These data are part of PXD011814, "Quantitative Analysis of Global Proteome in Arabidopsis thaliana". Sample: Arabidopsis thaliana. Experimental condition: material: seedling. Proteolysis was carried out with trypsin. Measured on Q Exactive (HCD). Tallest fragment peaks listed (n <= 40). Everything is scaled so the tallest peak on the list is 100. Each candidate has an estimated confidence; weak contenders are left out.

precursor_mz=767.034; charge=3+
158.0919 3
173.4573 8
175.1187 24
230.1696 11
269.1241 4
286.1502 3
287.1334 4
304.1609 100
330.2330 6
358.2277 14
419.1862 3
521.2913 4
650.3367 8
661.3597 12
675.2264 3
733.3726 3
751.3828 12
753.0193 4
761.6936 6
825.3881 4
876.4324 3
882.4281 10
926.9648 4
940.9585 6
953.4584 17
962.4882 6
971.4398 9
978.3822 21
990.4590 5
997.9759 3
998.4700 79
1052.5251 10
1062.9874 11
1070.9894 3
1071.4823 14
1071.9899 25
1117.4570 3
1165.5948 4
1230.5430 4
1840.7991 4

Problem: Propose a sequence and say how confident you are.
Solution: (tmt)-QYETMAVLRPDMSEDER
Match confidence: confident, 99%

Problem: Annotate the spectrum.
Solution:
m/z 304.1609: y2
m/z 998.4700: b15^2
m/z 175.1187: y1
m/z 978.3822: y8
m/z 953.4584: b6
m/z 358.2277: b1
m/z 751.3828: b4
m/z 661.3597: b9^2
m/z 230.1696: tag ion
m/z 1062.9874: b16^2
m/z 882.4281: b5
m/z 1052.5251: b7
m/z 971.4398: y16^2
m/z 650.3367: b3
m/z 330.2330: a1
m/z 940.9585: b14^2
m/z 287.1334: y2-NH3
m/z 1230.5430: y10-NH3
m/z 825.3881: y14^2
m/z 521.2913: b2
m/z 733.3726: b4-H2O
m/z 419.1862: y3
m/z 1117.4570: y9-NH3
m/z 158.0919: y1-NH3
m/z 876.4324: b13^2
m/z 675.2264: internal PDMSED
m/z 286.1502: y2-H2O

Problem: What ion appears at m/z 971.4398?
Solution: At m/z 971.4398 the ion is y16^2, which denotes the last 16 residues (YETMAVLRPDMSEDER), charge 2+.

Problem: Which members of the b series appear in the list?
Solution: b1, b2, b3, b4, b5, b6, b7, b9, b13, b14, b15 and b16.

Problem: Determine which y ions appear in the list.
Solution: y1, y2, y3, y8, y14 and y16.

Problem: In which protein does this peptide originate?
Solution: Small ribosomal subunit protein bS6c (RPS6, Q8VY91), residues 102 to 118; number of other genes with the same peptide: 1.